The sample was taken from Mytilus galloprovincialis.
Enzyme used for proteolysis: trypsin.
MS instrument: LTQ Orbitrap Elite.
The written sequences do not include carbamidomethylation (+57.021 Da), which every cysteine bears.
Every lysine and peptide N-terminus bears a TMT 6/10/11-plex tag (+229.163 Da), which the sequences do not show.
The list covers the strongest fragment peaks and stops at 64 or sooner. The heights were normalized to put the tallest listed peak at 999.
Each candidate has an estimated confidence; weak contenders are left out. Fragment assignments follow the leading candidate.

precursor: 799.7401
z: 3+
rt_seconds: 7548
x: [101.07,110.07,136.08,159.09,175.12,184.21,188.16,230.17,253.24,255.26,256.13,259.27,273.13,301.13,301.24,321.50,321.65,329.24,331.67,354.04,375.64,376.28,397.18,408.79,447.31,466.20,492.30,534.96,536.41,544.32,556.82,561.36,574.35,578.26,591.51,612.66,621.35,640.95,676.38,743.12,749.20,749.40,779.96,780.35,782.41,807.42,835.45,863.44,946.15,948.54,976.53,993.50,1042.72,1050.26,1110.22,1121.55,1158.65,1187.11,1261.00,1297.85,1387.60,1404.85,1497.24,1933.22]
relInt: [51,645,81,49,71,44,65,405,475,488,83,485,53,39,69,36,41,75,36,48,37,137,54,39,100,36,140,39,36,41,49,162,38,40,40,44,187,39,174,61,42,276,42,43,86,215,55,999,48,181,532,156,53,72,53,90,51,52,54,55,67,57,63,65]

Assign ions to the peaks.
- Imm-Q, 101.07
- Imm-H, 110.07
- Imm-Y, 136.08
- Imm-W, 159.09
- whole tag, 230.17
- HY-CO internal, 273.13
- HY internal, 301.13
- a1, 301.24
- b1, 329.24
- y1, 376.28
- y2, 447.31
- b2, 492.30
- y3, 561.36
- b3, 621.35
- y4, 676.38
- b4, 749.40
- y5, 807.42
- a5, 835.45
- b5, 863.44
- a6, 948.54
- b6, 976.53
- y6, 993.50

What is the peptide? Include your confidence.
VYEQNLHYQWMDNAK
Match confidence: firm
Runners-up: none in contention

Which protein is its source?
NADH dehydrogenase [ubiquinone] 1 beta subcomplex subunit 5, mitochondrial (MGAL_10B048669, A0A8B6CFT9), residues 127 to 141.

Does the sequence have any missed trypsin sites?
There are none.

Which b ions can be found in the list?
b1, b2, b3, b4, b5 and b6.